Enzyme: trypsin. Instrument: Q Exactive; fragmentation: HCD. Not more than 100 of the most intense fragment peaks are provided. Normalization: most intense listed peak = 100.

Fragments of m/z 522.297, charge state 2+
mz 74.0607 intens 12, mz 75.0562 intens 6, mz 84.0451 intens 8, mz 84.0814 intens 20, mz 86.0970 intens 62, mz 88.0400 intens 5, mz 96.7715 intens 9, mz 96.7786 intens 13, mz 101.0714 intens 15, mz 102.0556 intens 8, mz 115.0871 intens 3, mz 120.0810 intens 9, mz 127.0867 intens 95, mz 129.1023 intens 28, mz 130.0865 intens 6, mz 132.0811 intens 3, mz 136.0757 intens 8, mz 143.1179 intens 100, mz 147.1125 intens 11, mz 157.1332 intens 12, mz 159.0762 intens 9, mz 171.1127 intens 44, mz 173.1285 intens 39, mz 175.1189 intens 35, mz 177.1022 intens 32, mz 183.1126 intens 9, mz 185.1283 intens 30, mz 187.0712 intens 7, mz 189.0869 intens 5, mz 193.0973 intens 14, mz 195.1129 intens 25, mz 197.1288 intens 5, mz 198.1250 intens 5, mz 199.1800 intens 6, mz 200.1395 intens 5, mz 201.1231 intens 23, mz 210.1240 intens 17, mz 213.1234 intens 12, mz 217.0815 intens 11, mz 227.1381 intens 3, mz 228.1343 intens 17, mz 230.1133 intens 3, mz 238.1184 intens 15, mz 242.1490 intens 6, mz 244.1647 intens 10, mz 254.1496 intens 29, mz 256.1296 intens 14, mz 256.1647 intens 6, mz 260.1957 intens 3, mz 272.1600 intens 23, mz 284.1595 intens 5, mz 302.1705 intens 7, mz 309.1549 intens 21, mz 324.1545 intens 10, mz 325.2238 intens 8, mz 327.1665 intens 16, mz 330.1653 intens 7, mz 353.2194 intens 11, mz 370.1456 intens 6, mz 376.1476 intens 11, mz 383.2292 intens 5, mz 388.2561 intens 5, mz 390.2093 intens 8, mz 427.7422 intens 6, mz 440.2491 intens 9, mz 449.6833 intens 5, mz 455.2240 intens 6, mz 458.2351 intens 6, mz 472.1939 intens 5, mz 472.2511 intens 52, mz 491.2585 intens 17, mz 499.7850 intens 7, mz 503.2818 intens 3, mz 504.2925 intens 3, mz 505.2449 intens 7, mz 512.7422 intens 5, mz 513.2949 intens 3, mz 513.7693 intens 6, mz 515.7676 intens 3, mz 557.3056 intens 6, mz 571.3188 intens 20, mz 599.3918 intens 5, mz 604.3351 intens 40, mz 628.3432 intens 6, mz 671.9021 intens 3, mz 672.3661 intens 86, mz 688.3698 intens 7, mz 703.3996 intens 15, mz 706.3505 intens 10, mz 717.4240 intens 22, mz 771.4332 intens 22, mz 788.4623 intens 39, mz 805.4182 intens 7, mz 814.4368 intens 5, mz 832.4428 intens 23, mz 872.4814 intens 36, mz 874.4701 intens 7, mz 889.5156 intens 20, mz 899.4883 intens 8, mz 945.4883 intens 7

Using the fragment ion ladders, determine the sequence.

Taking the precursor at m/z 522.297 with its charge of 2+, we get a neutral mass of 1042.579 Da.

y series (read from the C-terminus; start 19.018, water plus a proton):
y1 175.1189: +156.1011 = R
y ion 390.2093: +215.0904 = tentatively N + T, or Q + S, order unknown
y ion 491.2585: +101.0492 = T
y ion 604.3351: +113.0766 = L/I
y ion 717.4240: +113.0889 = L/I
y ion 788.4623: +71.0383 = A
y ion 889.5156: +101.0533 = T
Last y ion to MH+: 154.07 = P with the terminal +57.02

The b ions, taken from the N-terminus, build up from a proton (1.007):
b ion 256.1296: +255.1223 = an unassigned stretch
b ion 327.1665: +71.0369 = A
b ion 440.2491: +113.0826 = L/I

What the steps support is [Carbamidomethyl]-PTALLT[215.0904 Da]R; they leave the rest open. Read L as L or I.

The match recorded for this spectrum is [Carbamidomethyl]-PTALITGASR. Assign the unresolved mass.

215.0904: GAS, 215.091 by calculation
Peptide mass: 1042.577 Da (calculated).

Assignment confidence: probable, 85%
Peak annotations:
74.0607	T immonium
86.0970	L/I immonium
127.0867	a1
175.1189	y1
228.1343	a2
230.1133	TGA internal
238.1184	b2-H2O
254.1496	ITG-H2O internal
256.1296	b2
272.1600	ITG internal
309.1549	b3-H2O
327.1665	b3
390.2093	y4
440.2491	b4
491.2585	y5
513.2949	parent-H2O++
604.3351	y6
717.4240	y7
771.4332	y8-NH3
788.4623	y8
872.4814	y9-NH3
889.5156	y9